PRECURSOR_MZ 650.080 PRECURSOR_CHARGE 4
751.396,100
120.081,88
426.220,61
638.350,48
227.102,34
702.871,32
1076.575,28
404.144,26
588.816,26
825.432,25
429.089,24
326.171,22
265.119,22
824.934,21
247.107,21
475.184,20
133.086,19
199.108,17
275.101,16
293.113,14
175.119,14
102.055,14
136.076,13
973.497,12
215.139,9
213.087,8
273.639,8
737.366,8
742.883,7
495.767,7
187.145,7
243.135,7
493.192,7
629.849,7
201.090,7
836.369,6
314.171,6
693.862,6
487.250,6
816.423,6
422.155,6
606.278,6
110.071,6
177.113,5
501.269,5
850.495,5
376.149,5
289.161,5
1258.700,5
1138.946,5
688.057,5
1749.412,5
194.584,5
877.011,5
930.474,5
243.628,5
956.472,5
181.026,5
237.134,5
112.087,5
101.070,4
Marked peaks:
102.055: a1
110.071: Imm-H
112.087: Imm-R-NH3
120.081: Imm-F
136.076: Imm-Y
175.119: y1
187.145: TL-CO internal
199.108: PE-CO internal
215.139: TL internal
227.102: PE internal
243.135: LE internal
265.119: a2
275.101: b2-H2O
289.161: y2
293.113: b2
314.171: EAL internal
326.171: PEV internal
404.144: b3-H2O
422.155: b3
426.220: y3
475.184: b4-H2O
487.250: y8-NH3^2+
493.192: b4
495.767: y8^2+
501.269: y13^3+
588.816: y10^2+
606.278: b5
638.350: y11^2+
693.862: y12-H2O^2+
702.871: y12^2+
737.366: y6
742.883: y13-NH3^2+
751.396: y13^2+
816.423: y14-NH3^2+
824.934: y14^2+
825.432: y14^2+ iso1
836.369: b7
973.497: y8-NH3
Proposed peptides:
1. EYEALETLFPEVSVPRPVDHNR - confident
Modifications: none | Formula: C116H177N31O37 | Monoisotopic mass: 2596.2922 Da | Intensity explained: 79% | Bonds covered: 15 of 21 | Measured neutral mass: 2596.291 Da

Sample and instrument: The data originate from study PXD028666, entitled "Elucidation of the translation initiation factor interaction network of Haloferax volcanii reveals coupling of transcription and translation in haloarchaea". Sample from Haloferax volcanii. Cleavage enzyme: trypsin. Which instrument and fragmentation? LTQ Orbitrap Velos and HCD.